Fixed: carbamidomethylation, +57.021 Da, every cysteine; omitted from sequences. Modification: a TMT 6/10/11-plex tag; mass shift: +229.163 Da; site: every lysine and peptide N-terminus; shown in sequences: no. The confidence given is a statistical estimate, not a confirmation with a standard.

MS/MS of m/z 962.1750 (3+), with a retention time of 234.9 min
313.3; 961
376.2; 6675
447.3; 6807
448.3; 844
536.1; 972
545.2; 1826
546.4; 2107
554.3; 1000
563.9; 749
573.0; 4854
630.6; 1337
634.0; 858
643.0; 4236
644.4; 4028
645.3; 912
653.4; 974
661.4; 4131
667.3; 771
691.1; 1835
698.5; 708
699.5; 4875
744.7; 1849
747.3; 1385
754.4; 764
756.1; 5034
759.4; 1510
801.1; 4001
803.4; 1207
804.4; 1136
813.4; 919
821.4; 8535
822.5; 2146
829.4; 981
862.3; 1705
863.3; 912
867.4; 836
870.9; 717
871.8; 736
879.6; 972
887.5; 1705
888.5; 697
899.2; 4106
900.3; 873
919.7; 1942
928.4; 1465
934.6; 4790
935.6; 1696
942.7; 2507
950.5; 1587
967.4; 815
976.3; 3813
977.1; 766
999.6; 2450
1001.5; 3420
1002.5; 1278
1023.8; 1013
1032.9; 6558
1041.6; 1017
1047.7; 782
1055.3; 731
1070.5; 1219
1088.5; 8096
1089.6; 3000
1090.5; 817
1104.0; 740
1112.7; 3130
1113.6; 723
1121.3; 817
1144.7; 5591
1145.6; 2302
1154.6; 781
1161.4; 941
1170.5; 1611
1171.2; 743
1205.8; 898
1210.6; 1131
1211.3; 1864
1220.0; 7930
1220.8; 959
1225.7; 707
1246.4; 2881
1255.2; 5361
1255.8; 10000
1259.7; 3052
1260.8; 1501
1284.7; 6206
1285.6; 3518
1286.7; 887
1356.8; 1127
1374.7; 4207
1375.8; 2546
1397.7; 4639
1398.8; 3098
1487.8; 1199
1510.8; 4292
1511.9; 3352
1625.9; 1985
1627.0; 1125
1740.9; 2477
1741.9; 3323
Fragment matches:
* 376.2 = y1 +K
* 447.3 = y2 +A
* 546.4 = y3 +V
* 661.4 = y4 +D
* 821.4 = y5 +C
* 934.6 = y6 +L
* 1047.7 = y7 +I
* 1144.7 = y8 +P
* 573.0 = y8 2+
* 1259.7 = y9 +D
* 630.6 = y9 2+
* 1374.7 = y10 +D
* 1487.8 = y11 +L
* 744.7 = y11 2+
* 801.1 = y12 2+ +L
* 899.2 = y14 2+ +PV
* 942.7 = y15 2+ +S
* 999.6 = y16 2+ +N
* 1121.3 = y18 2+ +DQ
* 644.4 = b3 +EWV
* 759.4 = b4 +D
* 887.5 = b5 +Q
* 1001.5 = b6 +N
* 1088.5 = b7 +S
* 1284.7 = b9 +PV
* 1397.7 = b10 +L
* 699.5 = b10 2+
* 1510.8 = b11 +L
* 756.1 = b11 2+
* 1625.9 = b12 +D
* 813.4 = b12 2+
* 1740.9 = b13 +D
* 870.9 = b13 2+
* 919.7 = b14 2+ +P
* 976.3 = b15 2+ +I
* 1032.9 = b16 2+ +L
* 1112.7 = b17 2+ +C
* 1220.0 = b19 2+ +DV
* 1255.2 = b20 2+ +A
* 803.4 = y5-H2O
* 1356.8 = y10-H2O
* 1070.5 = b7-H2O
* 1023.8 = b16-H2O 2+
* 1210.6 = b19-H2O 2+
* 1170.5 = b18 2+ or y19 2+
* 448.3 = y2 M+1
* 645.3 = b3 M+1
* 822.5 = y5 M+1
* 888.5 = b5 M+1
* 935.6 = y6 M+1
* 1002.5 = b6 M+1
* 1089.6 = b7 M+1
* 1145.6 = y8 M+1
* 1260.8 = y9 M+1
* 1285.6 = b9 M+1
* 1375.8 = y10 M+1
* 1398.8 = b10 M+1
* 1511.9 = b11 M+1
* 1627.0 = b12 M+1
* 1741.9 = b13 M+1
Proposed peptide: EWVDQNSPVLLDDPILCDVAK, near certain
Mods: only the fixed ones
Elemental formula: C123[13C]8H208N28[15N]2O40S
Mass error: -2.2 ppm
Backbone bonds with an ion: 17 of 20
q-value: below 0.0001
Neutral mass: 2883.503 Da
Order taken from the database: E1-V3, P8-V9

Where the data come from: The sample was taken from Rattus norvegicus. Conditions of this sample: strain: Han Wistar (RjHan:WI); time: 12 weeks on diet; diet: CDAA and CSAA animals mixed in one TMT plex. Proteins were digested with trypsin. The peptide ions were fragmented by CID; the mass spectrometer was Orbitrap Fusion Lumos. MS2 resolution: low (0.5 m/z tolerance).